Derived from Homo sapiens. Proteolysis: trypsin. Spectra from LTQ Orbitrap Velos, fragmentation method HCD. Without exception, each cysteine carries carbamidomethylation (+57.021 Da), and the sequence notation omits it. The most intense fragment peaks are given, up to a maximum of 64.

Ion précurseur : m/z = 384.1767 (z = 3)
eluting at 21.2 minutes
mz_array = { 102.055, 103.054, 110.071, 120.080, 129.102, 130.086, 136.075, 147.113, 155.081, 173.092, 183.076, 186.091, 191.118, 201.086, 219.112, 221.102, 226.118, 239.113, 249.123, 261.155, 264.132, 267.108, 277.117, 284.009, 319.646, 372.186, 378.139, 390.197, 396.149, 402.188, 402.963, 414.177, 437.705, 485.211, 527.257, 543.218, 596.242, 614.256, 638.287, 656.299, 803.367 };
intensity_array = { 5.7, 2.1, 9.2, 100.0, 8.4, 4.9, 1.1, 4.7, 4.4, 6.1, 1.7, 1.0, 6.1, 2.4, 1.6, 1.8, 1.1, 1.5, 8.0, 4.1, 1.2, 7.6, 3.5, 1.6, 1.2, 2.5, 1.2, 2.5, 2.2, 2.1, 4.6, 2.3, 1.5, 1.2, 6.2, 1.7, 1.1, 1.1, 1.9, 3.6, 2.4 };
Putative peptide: FEAFEHENK
P(correct): 99%
Modified residues: none
Molecular formula: C52H71N13O17
Calculated mass: 1149.5091 Da
Error: -0.7 ppm
Bond coverage: 7 of 8
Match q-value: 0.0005
Protein match: Vacuolar protein sorting-associated protein 29 (VPS29, Q9UBQ0)
Protein positions: 119-127
Protein's organism: Homo sapiens
Precursor neutral mass: 1149.508 Da
What each peak is:
Imm-E: 102.055
Imm-H: 110.071
Imm-F: 120.080
y1-H2O: 129.102
y1-NH3: 130.086
y1: 147.113
internal EA-CO: 173.092
internal EA-H2O: 183.076
internal AF-CO: 191.118
internal EA: 201.086
internal AF: 219.112
internal EH-CO: 239.113
a2: 249.123
y2: 261.155
y4²⁺: 264.132
internal EH: 267.108
b2: 277.117
y5-H2O²⁺: 319.646
y3-H2O: 372.186
internal EHE-H2O: 378.139
y3: 390.197
internal EHE: 396.149
y6²⁺: 402.188
internal FEH: 414.177
y7²⁺: 437.705
internal AFEH: 485.211
y4: 527.257
internal FEHE: 543.218
y5-H2O: 638.287
y5: 656.299
y6: 803.367